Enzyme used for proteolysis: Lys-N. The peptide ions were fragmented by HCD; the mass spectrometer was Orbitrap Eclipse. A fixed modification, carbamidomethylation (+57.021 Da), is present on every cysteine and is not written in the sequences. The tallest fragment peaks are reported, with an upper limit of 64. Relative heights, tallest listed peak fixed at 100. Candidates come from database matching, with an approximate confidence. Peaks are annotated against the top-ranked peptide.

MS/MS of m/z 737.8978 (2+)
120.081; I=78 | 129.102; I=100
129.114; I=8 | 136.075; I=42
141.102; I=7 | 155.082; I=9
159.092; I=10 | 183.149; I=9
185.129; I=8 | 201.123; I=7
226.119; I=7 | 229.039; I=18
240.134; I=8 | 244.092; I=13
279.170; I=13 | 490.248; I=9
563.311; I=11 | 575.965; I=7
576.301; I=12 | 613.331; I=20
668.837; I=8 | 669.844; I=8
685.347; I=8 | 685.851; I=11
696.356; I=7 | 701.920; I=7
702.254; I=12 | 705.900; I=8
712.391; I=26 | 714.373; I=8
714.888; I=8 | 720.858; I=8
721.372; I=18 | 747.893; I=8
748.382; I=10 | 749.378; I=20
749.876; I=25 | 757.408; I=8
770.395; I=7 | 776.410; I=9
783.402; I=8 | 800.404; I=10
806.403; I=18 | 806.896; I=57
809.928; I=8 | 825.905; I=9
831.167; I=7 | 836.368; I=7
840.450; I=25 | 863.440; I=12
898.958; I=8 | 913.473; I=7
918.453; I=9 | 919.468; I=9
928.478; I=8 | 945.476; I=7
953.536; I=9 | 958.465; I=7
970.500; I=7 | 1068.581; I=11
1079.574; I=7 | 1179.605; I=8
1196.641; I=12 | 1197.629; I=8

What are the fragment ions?
mz,ion
279.170,y(2) +FL
613.331,b(5)
712.391,b(6) +V
840.450,b(7) +Q
953.536,b(8) +I
1068.581,b(9) +D
1196.641,b(10) +Q
240.134,b(2)-NH3
1179.605,b(10)-NH3
120.081,imm. F

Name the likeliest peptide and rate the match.
  KQQEVVQIDQFL - 0.99